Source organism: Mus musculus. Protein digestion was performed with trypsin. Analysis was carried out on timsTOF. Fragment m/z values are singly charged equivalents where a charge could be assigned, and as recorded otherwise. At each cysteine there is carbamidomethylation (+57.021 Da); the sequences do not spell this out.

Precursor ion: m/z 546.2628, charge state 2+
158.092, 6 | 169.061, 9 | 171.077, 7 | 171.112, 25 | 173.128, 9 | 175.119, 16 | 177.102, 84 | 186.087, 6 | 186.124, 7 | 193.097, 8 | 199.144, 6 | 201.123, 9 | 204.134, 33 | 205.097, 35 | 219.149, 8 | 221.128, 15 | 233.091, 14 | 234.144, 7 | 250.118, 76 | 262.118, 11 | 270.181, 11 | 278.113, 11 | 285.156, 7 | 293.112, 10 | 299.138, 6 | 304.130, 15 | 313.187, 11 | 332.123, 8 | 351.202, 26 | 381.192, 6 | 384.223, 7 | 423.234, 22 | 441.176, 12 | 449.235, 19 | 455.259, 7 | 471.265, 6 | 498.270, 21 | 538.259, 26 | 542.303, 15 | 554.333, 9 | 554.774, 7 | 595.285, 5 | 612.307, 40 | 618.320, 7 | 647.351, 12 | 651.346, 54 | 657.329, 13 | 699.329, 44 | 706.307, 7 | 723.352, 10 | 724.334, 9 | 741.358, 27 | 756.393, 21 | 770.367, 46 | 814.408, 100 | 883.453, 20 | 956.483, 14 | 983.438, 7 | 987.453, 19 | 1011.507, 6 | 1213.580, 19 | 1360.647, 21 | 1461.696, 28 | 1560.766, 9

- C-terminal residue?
  Arginine, i.e. R.

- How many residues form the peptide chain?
  Residues: 8.

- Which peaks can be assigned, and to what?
  814.408 = y6, 250.118 = a2, 651.346 = y5, 538.259 = y4, 423.234 = y3, 175.119 = y1, 441.176 = b3, 278.113 = b2, 158.092 = y1-17

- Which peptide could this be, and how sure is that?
  #1 NYYLDTFR, 99%

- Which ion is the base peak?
  The ion y6 accounts for m/z 814.408: the last 6 residues (YLDTFR), charge 1+.

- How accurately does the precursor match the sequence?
  The deviation from the calculated m/z of 546.2615 is +2.5 ppm.

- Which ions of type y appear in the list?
  y1, y3, y4, y5 and y6.

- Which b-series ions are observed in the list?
  b2 and b3.